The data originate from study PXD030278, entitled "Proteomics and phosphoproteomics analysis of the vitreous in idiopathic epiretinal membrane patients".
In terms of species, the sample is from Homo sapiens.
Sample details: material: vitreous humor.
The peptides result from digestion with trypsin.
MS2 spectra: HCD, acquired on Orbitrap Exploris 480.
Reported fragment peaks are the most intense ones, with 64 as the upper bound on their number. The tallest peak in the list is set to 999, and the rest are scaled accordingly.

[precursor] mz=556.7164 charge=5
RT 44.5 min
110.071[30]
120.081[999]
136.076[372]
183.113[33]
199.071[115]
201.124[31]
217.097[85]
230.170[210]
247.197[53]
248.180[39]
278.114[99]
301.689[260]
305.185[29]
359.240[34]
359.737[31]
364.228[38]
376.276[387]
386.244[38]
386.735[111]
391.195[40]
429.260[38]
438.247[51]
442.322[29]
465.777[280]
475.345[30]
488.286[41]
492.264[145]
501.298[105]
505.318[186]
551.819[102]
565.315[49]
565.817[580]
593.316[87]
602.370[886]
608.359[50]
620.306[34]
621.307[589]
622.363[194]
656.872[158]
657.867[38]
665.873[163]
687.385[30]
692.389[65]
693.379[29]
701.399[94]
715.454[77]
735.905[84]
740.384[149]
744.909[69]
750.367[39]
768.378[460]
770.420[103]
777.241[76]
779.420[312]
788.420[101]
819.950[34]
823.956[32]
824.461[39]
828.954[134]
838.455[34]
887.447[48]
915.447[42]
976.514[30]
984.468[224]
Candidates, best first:
1. (tmt)-MK(tmt)PDAELSASSVYNLLPEK(tmt)	secure
Modified residues: a TMT 6/10/11-plex tag on the N-terminus, a TMT 6/10/11-plex tag on K2 and a TMT 6/10/11-plex tag on K19 | Elemental formula: C116[13C]12H210N25[15N]3O37S | Calculated mass: 2778.5446 Da | Precursor error: +0.4 ppm | Intensity explained: 55% | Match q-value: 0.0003 | Protein match: Alpha-2-macroglobulin (A2M, P01023) | Organism: Homo sapiens | Observed mass: 2778.546 Da | Residues whose order the peaks leave open: M1-K2, P3-D4, V12-N14
What each peak is: 376.276 = y1 | 505.318 = y2 | 602.370 = y3 | 301.689 = y3^2 | 715.454 = y4 | 359.737 = b2^2 | 465.777 = b4^2 | 501.298 = b5^2 | 565.817 = b6^2 | 622.363 = b7^2 | 665.873 = b8^2 | 701.399 = b9^2 | 744.909 = b10^2 | 788.420 = b11^2 | 976.514 = b14^2 | 488.286 = y2-17 | 656.872 = b8-18^2 | 692.389 = b9-18^2 | 735.905 = b10-18^2 | 779.420 = b11-18^2 | 828.954 = b12-18^2 | 183.113 = LS-18 internal | 201.124 = LS internal | 278.114 = YN internal | 391.195 = YNL internal | 136.076 = immonium Y | 230.170 = tag ion